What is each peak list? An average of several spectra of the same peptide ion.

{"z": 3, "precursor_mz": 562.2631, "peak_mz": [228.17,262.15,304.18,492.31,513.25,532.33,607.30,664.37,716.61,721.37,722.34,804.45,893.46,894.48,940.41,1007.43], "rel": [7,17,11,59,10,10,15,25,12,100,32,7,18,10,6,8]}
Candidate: MATLNFNATGGDGYPR
Estimated confidence: fairly high, 90%
Elemental formula: C72H109N21O24S | Theoretical neutral mass: 1683.7675 Da | Bond coverage: 7 of 15 | Species: Escherichia coli | Order taken from the database: M1-T3, L4-F6, A8-T9, G13-R16
Fragment ions: 304.18 [b3], 492.31 [y4], 513.25 [b5-H2O], 607.30 [y5], 664.37 [y6], 721.37 [y7], 722.34 [y7+i], 804.45 [y8-H2O], 893.46 [y9], 894.48 [y9+i], 1007.43 [y10]

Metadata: The sample was sourced from Escherichia coli. For these spectra the fragmentation method was HCD. Fragments were measured at unit resolution, so match them within 0.5 m/z.